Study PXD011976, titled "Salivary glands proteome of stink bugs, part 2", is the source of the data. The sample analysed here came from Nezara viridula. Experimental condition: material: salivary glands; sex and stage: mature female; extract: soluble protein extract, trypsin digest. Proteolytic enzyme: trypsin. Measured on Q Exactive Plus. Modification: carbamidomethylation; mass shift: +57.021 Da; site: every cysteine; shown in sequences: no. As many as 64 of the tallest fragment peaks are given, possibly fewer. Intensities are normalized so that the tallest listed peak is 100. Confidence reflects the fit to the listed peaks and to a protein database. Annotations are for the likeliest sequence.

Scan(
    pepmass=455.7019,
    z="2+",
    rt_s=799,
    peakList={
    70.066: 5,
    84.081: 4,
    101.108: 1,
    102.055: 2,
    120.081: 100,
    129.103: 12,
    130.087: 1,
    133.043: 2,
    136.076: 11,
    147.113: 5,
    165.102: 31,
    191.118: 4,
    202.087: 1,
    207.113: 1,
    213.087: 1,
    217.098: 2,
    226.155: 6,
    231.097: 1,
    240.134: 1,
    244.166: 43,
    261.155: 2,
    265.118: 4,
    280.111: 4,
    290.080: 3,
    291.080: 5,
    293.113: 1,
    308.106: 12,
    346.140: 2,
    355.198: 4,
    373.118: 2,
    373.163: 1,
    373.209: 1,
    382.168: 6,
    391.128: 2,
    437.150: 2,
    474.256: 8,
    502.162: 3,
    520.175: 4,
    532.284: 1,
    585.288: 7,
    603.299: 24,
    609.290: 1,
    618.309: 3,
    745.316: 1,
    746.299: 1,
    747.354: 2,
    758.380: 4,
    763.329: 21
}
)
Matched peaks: 70.066 (imm. P) | 84.081 (imm. K-NH3) | 101.108 (imm. K) | 102.055 (imm. E) | 120.081 (imm. F) | 129.103 (y1-H2O) | 130.087 (y1-NH3) | 133.043 (imm. C(cam)) | 147.113 (y1) | 213.087 (int ET-H2O) | 226.155 (y2-H2O) | 231.097 (int ET) | 244.166 (y2) | 280.111 (a2) | 290.080 (int CE) | 308.106 (b2) | 355.198 (y3-H2O) | 373.118 (int CET-H2O) | 373.163 (y6-H2O++) | 373.209 (y3) | 382.168 (y6++) | 391.128 (int CET) | 437.150 (b3) | 474.256 (y4) | 585.288 (y5-H2O) | 603.299 (y5) | 745.316 (y6-H2O) | 746.299 (y6-NH3) | 763.329 (y6)
Assignment: FCETEPK
Certainty: very high, 99%
Calculated mass: 909.3902 Da
Backbone bonds with an ion: 6 of 6
From protein: Elongation factor 1-gamma (NEZAVI_LOCUS11495, A0A9P0MRW8)
Organism: Nezara viridula